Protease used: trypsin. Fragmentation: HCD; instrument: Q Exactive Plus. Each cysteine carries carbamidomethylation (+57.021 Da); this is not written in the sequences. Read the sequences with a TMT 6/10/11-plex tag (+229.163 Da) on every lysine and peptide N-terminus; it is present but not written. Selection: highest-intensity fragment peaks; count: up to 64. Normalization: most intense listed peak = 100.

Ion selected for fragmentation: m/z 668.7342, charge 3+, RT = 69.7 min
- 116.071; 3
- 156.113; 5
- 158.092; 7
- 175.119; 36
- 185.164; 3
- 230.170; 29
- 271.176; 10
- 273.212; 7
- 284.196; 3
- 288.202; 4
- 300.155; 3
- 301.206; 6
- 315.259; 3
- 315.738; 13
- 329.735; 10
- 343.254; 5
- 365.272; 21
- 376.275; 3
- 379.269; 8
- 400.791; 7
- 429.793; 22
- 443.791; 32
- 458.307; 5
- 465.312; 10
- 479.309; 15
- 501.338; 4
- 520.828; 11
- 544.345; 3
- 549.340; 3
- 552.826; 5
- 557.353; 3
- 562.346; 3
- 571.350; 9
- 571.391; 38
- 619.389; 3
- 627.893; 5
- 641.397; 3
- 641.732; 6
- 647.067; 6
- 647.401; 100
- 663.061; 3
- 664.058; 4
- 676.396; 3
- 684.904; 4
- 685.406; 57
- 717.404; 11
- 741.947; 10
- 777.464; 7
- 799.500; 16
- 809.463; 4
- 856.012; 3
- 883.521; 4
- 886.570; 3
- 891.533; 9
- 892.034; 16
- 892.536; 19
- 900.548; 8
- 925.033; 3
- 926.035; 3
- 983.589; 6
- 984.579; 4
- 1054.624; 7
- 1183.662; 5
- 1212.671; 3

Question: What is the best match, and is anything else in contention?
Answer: AKVEAM[Oxidation]TLDLAVLR, firm, 99%

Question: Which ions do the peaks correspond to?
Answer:
  647.401 parent-CH4SO+++
  571.391 y5
  175.119 y1
  443.791 b4++
  230.170 cleaved tag
  799.500 y7
  479.309 b5++
  717.404 b9++
  271.176 y2-NH3
  329.735 b2++
  379.269 b3++
  900.548 y8
  1054.624 y10-CH4SO
  273.212 a1
  158.092 y1-NH3
  983.589 y9-CH4SO
  301.206 b1
  1183.662 y11-CH4SO
  552.826 b6++
  458.307 y4
  883.521 y8-NH3
  288.202 y2
  809.463 b11++
  300.155 internal VEA
  284.196 internal LAV
  663.061 parent-NH3+++
  886.570 b4

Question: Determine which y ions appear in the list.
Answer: y1, y2, y4, y5, y7 and y8.